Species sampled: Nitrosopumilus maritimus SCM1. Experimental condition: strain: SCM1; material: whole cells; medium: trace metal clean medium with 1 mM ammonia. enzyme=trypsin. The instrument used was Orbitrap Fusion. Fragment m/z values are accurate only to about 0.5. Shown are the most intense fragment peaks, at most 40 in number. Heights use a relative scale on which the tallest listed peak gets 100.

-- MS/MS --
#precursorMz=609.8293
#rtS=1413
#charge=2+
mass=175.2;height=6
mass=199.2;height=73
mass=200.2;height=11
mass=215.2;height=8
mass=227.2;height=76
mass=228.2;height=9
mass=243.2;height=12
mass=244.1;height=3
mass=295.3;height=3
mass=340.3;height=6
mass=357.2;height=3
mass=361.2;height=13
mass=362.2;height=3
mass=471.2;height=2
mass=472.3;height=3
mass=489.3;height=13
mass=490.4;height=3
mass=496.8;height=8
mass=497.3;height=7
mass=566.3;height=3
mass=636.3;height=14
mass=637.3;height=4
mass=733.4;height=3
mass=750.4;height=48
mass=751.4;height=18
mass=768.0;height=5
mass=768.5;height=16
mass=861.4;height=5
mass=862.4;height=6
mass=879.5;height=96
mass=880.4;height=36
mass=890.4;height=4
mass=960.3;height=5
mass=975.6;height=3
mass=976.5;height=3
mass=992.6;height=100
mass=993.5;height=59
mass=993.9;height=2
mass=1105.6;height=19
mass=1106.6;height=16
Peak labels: 175.2 [y1 +R]; 361.2 [y3 +GE]; 489.3 [y4 +Q]; 636.3 [y5 +F]; 750.4 [y6 +N]; 879.5 [y7 +E]; 992.6 [y8 +I]; 496.8 [y8++]; 1105.6 [y9 +L]; 227.2 [b2 +IL]; 340.3 [b3 +I]; 471.2 [y4-H2O]; 472.3 [y4-NH3]; 733.4 [y6-NH3]; 861.4 [y7-H2O]; 862.4 [y7-NH3]; 975.6 [y8-NH3]; 566.3 [b5-NH3]; 199.2 [a2]; 362.2 [y3 13C]; 490.4 [y4 13C]; 637.3 [y5 13C]; 751.4 [y6 13C]; 880.4 [y7 13C]; 993.5 [y8 13C]; 1106.6 [y9 13C]
Putative peptide: ILIENFQGER
Conf.: 0.99
Runners-up: none
Molecular formula: C54H87N15O17
Calculated monoisotopic mass: 1217.6404 Da
Mass error: +3.0 ppm
Explained intensity: 87%
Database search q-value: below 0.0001
Source protein: Large ribosomal subunit protein uL6 (rpl6, A9A5H9)
Organism: Nitrosopumilus maritimus
Order taken from the database: G8-E9